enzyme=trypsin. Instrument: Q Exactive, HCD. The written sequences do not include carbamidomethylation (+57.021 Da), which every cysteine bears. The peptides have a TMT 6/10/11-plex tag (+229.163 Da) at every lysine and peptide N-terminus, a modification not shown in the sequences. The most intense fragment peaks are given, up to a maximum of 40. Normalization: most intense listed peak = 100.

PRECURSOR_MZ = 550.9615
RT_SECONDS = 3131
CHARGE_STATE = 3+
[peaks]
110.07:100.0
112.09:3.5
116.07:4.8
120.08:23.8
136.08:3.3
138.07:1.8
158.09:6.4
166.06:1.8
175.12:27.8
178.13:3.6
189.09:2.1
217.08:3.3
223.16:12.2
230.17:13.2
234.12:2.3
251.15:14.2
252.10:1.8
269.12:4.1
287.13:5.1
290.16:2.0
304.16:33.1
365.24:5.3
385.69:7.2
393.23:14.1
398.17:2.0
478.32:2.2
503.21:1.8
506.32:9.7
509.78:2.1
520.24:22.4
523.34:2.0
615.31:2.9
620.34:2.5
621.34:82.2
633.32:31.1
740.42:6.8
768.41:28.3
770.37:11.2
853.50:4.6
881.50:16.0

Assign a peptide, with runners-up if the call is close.
YIDFLHLSEER
Match probability: 99%

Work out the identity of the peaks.
110.07 = imm. H, 621.34 = b3, 304.16 = y2, 633.32 = y5, 768.41 = b4, 175.12 = y1, 120.08 = imm. F, 520.24 = y4, 881.50 = b5, 251.15 = internal LH, 393.23 = b1, 230.17 = cleaved tag, 223.16 = internal LH-CO, 770.37 = y6, 506.32 = b2, 385.69 = y6^2, 740.42 = a4, 158.09 = y1-NH3, 365.24 = a1, 287.13 = y2-NH3, 853.50 = a5, 112.09 = imm. R-NH3, 217.08 = internal SE, 136.08 = imm. Y, 615.31 = y5-H2O, 478.32 = a2, 509.78 = b6^2, 189.09 = internal SE-CO, 503.21 = y4-NH3

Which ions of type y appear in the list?
y1, y2, y4, y5 and y6.

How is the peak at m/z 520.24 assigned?
The ion observed at m/z 520.24 is y4. It represents the last 4 residues (SEER), charge 1+.